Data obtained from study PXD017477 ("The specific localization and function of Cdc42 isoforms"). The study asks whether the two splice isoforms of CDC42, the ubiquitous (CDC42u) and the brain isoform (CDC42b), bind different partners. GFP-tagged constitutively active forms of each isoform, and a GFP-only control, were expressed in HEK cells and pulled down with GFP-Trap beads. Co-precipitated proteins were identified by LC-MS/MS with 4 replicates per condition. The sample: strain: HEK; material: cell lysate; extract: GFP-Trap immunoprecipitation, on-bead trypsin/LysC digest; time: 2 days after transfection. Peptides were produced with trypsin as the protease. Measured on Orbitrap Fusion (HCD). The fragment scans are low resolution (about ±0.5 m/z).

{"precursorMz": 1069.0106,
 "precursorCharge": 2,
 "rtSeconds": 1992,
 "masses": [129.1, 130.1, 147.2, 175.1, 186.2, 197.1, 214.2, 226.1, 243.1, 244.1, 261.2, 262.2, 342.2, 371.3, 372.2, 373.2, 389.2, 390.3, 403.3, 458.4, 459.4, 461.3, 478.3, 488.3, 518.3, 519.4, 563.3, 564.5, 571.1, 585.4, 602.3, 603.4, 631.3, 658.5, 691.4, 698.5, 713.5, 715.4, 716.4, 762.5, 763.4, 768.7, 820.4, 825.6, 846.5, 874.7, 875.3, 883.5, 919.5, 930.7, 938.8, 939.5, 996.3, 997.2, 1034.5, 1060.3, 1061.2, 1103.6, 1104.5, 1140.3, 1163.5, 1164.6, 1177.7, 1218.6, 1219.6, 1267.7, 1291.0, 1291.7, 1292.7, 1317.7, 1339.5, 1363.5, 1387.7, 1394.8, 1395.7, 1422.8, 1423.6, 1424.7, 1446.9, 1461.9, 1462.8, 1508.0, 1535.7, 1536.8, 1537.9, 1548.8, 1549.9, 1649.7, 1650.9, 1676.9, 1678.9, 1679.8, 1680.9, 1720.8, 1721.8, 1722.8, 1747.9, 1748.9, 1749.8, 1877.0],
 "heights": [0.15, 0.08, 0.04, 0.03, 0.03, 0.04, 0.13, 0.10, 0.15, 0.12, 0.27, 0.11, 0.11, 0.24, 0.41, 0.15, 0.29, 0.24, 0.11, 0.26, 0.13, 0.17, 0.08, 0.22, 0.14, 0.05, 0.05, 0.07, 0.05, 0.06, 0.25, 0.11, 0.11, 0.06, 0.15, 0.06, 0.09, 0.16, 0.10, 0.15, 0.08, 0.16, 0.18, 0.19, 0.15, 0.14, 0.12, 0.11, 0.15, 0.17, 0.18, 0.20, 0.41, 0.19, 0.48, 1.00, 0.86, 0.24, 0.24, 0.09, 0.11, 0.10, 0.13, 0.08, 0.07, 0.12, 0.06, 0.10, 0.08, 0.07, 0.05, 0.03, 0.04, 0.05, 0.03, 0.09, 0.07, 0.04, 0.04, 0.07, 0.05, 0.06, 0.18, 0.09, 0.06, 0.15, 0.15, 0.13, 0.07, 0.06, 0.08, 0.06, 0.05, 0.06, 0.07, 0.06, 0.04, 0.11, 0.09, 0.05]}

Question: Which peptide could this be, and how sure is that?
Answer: GRMSMKEVDEQMLNVQNK [secure]

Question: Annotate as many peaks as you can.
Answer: 1060.3 = precursor-H2O^2+ | 1034.5 = b9 | 996.3 = b17^2+ | 372.2 = y3-NH3 | 389.2 = y3 | 261.2 = y2 | 602.3 = y5 | 1103.6 = y9 | 371.3 = y3-H2O | 488.3 = y4 | 820.4 = b7 | 1535.7 = b13 | 715.4 = y6 | 919.5 = b8 | 691.4 = b6 | 129.1 = y1-H2O | 373.2 = y3-NH3 isotope | 846.5 = y7 | 243.1 = y2-H2O | 1649.7 = b14 | 214.2 = b2 | 603.4 = y5 isotope | 1748.9 = b15 | 1163.5 = b10 | 1291.7 = b11 | 1422.8 = b12 | 1536.8 = b13 isotope | 1749.8 = b15 isotope | 1292.7 = b11 isotope | 1218.6 = y10 | 1317.7 = y11 | 1423.6 = b12 isotope | 1650.9 = b14 isotope | 1219.6 = y10 isotope | 698.5 = y6-NH3 | 585.4 = y5-NH3 | 1720.8 = a15 | 563.3 = b5 | 1877.0 = b16 | 197.1 = b2-NH3 | 147.2 = y1 | 186.2 = a2

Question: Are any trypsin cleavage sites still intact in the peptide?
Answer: 2 left uncut: after R2 and K6.

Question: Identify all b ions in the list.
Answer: b2, b5, b6, b7, b8, b9, b10, b11, b12, b13, b14, b15, b16 and b17.

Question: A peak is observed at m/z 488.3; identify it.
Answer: The peak at m/z 488.3 belongs to y4, i.e. the last 4 residues (VQNK), charge 1+.